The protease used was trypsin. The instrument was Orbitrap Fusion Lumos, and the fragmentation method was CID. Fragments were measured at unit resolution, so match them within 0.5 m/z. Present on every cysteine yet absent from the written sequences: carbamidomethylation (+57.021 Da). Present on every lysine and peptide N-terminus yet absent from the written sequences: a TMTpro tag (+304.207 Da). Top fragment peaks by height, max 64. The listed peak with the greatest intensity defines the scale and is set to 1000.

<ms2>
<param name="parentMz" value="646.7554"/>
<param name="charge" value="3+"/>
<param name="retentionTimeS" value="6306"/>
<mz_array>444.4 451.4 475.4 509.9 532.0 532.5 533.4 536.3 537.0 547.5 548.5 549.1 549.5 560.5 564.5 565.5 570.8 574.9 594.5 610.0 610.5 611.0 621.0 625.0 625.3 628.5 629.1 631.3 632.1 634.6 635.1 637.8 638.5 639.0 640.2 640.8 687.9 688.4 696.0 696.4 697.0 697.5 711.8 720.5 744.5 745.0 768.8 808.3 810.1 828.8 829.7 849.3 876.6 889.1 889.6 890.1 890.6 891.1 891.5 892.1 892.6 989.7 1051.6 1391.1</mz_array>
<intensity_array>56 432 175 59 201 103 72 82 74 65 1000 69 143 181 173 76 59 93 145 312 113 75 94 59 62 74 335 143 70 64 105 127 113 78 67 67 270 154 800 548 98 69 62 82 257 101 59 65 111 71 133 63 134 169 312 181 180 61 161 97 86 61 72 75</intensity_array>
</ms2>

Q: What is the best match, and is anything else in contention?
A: KVLLGVGDPK [99%]

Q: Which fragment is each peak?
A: 451.4 is y1, 475.4 is b3^2+, 532.0 is b4^2+, 548.5 is y2, 560.5 is b5^2+, 610.0 is b6^2+, 638.5 is b7^2+, 696.0 is b8^2+, 720.5 is y4, 744.5 is b9^2+, 876.6 is y6, 989.7 is y7, 1391.1 is b8

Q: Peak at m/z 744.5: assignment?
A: The annotation at m/z 744.5 is b9^2+, which stands for the first 9 residues (KVLLGVGDP), charge 2+.

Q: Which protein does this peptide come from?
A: Nucleolar protein 56 (NOP56, O00567), residues 90 to 99.

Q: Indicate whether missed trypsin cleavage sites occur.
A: After K1; 1 in total.

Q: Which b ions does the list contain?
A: b3, b4, b5, b6, b7, b8 and b9.